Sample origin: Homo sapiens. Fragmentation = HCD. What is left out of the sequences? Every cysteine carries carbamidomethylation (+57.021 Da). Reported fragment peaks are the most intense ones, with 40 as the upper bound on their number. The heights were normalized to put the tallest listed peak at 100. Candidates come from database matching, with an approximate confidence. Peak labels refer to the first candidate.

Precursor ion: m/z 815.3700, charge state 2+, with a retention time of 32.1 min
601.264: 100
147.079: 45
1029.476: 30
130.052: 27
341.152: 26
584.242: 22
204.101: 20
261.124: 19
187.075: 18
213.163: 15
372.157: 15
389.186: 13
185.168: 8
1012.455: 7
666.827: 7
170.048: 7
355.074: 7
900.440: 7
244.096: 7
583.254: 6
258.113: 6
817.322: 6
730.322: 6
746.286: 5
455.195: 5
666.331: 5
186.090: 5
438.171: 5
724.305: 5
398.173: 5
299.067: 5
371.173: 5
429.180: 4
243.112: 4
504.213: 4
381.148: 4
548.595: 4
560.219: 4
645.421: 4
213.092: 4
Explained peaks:
* 147.079 = y1+ +Q
* 204.101 = y2+ +G
* 261.124 = y3+ +G
* 389.186 = y4+ +Q
* 504.213 = y5+ +D
* 601.264 = y6+ +P
* 213.163 = b2+ +LV
* 900.440 = b9+
* 1029.476 = b10+ +E
* 130.052 = y1-NH3+
* 186.090 = y2-H2O+
* 187.075 = y2-NH3+
* 243.112 = y3-H2O+
* 244.096 = y3-NH3+
* 371.173 = y4-H2O+
* 372.157 = y4-NH3+
* 583.254 = y6-H2O+
* 584.242 = y6-NH3+
* 1012.455 = b10-NH3+
* 185.168 = a2+
* 213.092 = int. PD
* 258.113 = int. AGE
* 341.152 = int. NEP
* 398.173 = int. PDQG
* 429.180 = int. GQNE
* 455.195 = int. PDQGG
Candidate: LVAGEMGQNEPDQGGQ
Assignment confidence: very high, 99%
PTMs: none; Monoisotopic mass: 1628.7100 Da; Mass error: +9.4 ppm; Cleavages seen: 8 of 15; Source protein: 3-hydroxyacyl-CoA dehydrogenase type-2 (HSD17B10, Q99714); Residues: 131-146; Neutral mass: 1628.725 Da; Order not fixed by the main ion series: L1-V2, A3-N9